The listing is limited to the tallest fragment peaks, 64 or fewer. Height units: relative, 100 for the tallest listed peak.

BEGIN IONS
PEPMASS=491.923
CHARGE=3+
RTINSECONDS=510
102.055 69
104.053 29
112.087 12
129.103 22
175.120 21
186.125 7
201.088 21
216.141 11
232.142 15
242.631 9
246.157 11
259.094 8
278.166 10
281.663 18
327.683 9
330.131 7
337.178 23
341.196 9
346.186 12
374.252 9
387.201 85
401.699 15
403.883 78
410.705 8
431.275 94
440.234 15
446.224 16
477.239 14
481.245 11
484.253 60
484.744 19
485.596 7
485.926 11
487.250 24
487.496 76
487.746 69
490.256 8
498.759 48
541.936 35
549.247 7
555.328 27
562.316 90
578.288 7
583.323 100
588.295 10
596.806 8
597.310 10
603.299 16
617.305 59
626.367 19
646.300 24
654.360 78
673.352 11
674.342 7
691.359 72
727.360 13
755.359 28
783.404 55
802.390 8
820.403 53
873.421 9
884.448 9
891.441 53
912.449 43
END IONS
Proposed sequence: RTEPVAEEMGKAR
How sure: confident, 99%
Alternatives: -
Chemical formula: C60H104N20O21S | Monoisotopic mass: 1472.7406 Da | Bond coverage: 10 of 12 | Species: Acididesulfobacillus acetoxydans | Precursor neutral mass: 1472.747 Da
Fragment annotation: 175.120 = y1, 246.157 = y2, 374.252 = y3, 431.275 = y4, 216.141 = y4++, 562.316 = y5, 281.663 = y5++, 691.359 = y6, 346.186 = y6++, 820.403 = y7, 410.705 = y7++, 891.441 = y8, 446.224 = y8++, 387.201 = b3, 484.253 = b4, 242.631 = b4++, 583.323 = b5, 654.360 = b6, 327.683 = b6++, 783.404 = b7, 912.449 = b8, 673.352 = y6-H2O, 337.178 = y6-H2O++, 802.390 = y7-H2O, 401.699 = y7-H2O++, 487.250 = y9-NH3++, 555.328 = a5, 626.367 = a6, 884.448 = a8, 186.125 = internal GK, 201.088 = internal AE, 259.094 = internal EE, 330.131 = internal AEE, 102.055 = imm(E), 104.053 = imm(M), 112.087 = imm(R-NH3)

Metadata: Sample organism: Acididesulfobacillus acetoxydans. The digestion used trypsin. Instrument = Orbitrap Exploris 480; fragmentation = HCD.